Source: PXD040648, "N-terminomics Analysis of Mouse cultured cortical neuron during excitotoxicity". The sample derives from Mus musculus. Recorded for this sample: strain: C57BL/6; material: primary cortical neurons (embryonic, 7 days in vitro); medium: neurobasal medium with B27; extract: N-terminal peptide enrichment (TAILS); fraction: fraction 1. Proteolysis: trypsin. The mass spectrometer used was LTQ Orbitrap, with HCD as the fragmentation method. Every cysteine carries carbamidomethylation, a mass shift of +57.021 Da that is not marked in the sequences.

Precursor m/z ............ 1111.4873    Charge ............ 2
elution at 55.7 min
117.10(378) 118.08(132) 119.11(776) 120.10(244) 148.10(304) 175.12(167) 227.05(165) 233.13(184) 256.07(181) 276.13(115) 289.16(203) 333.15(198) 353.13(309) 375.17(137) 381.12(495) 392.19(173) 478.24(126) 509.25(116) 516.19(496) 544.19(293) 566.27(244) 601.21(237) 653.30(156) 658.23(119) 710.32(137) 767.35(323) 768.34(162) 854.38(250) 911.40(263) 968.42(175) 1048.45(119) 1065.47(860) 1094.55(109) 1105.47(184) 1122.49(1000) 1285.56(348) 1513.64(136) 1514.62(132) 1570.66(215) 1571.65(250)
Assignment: (+32.06)-NMGGPYGGGNYGPGGSGGSGGYGGR - very likely, 90%
Modifications: a deuterated dimethyl label on the N-terminus; Formula: C92H128[2H]4N30O33S; Monoisotopic mass: 2220.9545 Da; Mass error: +2.5 ppm; Share of listed intensity explained: 59%; Cleavages seen: 16 of 24; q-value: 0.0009; Protein match: Heterogeneous nuclear ribonucleoproteins A2/B1 (Hnrnpa2b1, O88569); Location: 326-350; Measured neutral mass: 2220.960 Da
Fragment annotation:
  119.11 a1
  175.12 y1
  289.16 y3
  375.17 b4-17
  392.19 b4
  509.25 y5
  566.27 y6
  653.30 y7
  710.32 y8
  767.35 y9
  854.38 y10
  911.40 y11
  968.42 y12
  1048.45 y13-17
  1065.47 y13
  1105.47 y14-17
  1122.49 y14
  1285.56 y15
  1513.64 y18
  1570.66 y19
  1571.65 y19 M+1